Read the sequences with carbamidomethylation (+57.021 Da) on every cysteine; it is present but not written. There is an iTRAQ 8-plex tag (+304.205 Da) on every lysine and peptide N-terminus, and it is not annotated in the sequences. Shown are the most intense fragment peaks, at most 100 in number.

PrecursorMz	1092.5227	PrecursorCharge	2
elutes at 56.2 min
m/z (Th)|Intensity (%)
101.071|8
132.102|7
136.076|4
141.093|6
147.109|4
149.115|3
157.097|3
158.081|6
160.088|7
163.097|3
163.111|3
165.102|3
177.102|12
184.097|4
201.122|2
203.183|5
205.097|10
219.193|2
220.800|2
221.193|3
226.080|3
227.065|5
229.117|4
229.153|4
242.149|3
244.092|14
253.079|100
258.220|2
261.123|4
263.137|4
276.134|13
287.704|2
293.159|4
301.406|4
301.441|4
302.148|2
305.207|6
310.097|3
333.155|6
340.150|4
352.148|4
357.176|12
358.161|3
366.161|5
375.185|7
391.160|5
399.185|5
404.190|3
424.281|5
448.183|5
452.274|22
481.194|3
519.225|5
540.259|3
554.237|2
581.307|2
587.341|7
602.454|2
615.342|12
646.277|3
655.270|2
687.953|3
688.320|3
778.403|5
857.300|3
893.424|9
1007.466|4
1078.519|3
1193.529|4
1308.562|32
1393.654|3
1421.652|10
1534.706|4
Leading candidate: FYYDNADDLLAGFQDL, 99%
PTMs: only the fixed ones
Calculated mass: 2183.0366 Da
Precursor mass error: -2.6 ppm
Explained intensity: 41%
Backbone bonds with an ion: 12 of 15
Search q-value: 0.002
From protein: DUF885 domain-containing protein (C7M84_006195, A0A423TFI1)
Residues: 369-384
Taxon: Penaeus vannamei
Neutral mass: 2183.031 Da
Peptide ends: one end was not made by the enzyme
Residues the ladder does not order: A11-F13, Q14-D15
Marked peaks: 101.071 is immonium Q | 132.102 is y_1 | 136.076 is immonium Y | 229.117 is y_2-H2O | 242.149 is LAG internal | 276.134 is AGF internal | 333.155 is GFQ internal | 357.176 is y_3-H2O | 358.161 is y_3-NH3 | 375.185 is y_3 | 391.160 is FQD internal | 404.190 is AGFQ internal | 424.281 is a_1 | 448.183 is GFQD internal | 452.274 is b_1 | 587.341 is a_2 | 615.342 is b_2 | 778.403 is b_3 | 893.424 is b_4 | 1007.466 is b_5 | 1078.519 is b_6 | 1193.529 is b_7 | 1308.562 is b_8 | 1393.654 is a_9 | 1421.652 is b_9 | 1534.706 is b_10

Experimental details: Origin (species): Penaeus vannamei. Conditions of this sample: material: hepatopancreas; treatment: white spot syndrome virus infection; time: 12 h post infection. Peptides were produced with trypsin as the protease. Acquisition was done on Q Exactive HF.